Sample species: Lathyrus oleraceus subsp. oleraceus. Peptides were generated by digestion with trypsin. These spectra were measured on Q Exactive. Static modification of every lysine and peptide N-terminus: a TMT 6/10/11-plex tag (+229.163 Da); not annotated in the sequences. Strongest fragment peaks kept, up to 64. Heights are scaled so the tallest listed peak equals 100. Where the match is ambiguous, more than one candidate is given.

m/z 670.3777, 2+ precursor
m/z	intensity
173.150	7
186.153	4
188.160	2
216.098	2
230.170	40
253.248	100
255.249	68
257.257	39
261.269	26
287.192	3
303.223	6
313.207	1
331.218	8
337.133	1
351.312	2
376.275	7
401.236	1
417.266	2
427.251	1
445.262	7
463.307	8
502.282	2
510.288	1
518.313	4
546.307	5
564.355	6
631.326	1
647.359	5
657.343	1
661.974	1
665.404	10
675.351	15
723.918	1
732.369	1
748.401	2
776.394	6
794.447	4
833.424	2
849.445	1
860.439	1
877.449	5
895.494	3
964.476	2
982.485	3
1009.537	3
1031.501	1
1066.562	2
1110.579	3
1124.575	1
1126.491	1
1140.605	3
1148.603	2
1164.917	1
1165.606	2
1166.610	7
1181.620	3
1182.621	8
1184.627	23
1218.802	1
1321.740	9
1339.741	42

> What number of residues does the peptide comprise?
8 residues.

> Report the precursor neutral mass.
By the relation M = (m/z − 1.00728) × 2, M is 1338.741 Da.

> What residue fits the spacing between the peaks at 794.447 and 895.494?
The interval measures 101.047 and matches threonine (T), residue mass 101.048.

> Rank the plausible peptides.
1. TNTETTSK - confident, 99%

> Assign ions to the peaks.
precursor (1339.741), cleaved tag (230.170), b4 (675.351), y4 (665.404), y2 (463.307), b1 (331.218), y1 (376.275), b2 (445.262), a1 (303.223), b5 (776.394), y3 (564.355), b3 (546.307), a4 (647.359), b6 (877.449), a3 (518.313), y5 (794.447), y7 (1009.537), y6 (895.494), a2 (417.266), b7 (964.476), a5 (748.401), b4-H2O (657.343), b2-H2O (427.251)

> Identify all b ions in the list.
b1, b2, b3, b4, b5, b6 and b7.